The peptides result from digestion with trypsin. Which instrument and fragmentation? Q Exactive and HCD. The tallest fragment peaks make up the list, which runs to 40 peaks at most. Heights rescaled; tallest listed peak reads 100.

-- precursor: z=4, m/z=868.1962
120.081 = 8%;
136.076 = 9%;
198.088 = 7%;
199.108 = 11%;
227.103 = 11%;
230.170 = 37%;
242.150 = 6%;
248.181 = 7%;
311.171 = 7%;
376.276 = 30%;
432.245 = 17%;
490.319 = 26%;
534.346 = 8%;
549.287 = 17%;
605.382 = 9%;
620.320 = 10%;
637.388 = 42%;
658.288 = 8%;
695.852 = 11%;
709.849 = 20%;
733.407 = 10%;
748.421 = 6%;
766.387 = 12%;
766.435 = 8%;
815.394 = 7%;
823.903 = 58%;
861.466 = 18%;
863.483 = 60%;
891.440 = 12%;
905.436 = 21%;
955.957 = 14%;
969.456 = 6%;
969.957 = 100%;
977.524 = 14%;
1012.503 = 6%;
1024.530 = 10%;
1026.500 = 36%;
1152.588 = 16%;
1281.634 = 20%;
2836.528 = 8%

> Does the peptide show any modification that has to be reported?
Yes, it has a TMT 6/10/11-plex tag on the N-terminus and a TMT 6/10/11-plex tag on K25.

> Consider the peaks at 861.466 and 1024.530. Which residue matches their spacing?
The step is 163.064; tyrosine (Y) has residue mass 163.063 and matches it.

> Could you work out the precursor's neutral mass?
Neutral mass = 4 × (m/z − 1.00728) = 3468.756 Da.

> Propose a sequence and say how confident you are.
[TMT6plex]-GFDALQYQEHLDYEIIQSLNPEFNK[TMT6plex]
Probability correct: 99%
Other contenders: none

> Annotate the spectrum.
{"969.957": "b14++", "863.483": "y5", "823.903": "b12++", "637.388": "y3", "230.170": "intact tag", "1026.500": "b15++", "376.276": "y1", "490.319": "y2", "905.436": "b13++", "709.849": "b10++", "1281.634": "b9", "861.466": "b6", "549.287": "b3", "432.245": "y5++", "1152.588": "b8", "977.524": "y6", "766.387": "b11++", "227.103": "internal-PE", "199.108": "internal-PE-CO", "733.407": "b5", "620.320": "b4", "1024.530": "b7", "136.076": "imm(Y)", "120.081": "imm(F)", "766.435": "y4", "815.394": "b12-NH3++", "748.421": "y4-H2O", "242.150": "internal-LQ"}

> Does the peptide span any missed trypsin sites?
The peptide contains none.

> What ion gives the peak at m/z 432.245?
For m/z 432.245, the assignment is y5++: the last 5 residues (PEFNK), charge 2+.

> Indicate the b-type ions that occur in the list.
b3, b4, b5, b6, b7, b8, b9, b10, b11, b12, b13, b14 and b15.

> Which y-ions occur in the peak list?
y1, y2, y3, y4, y5 and y6.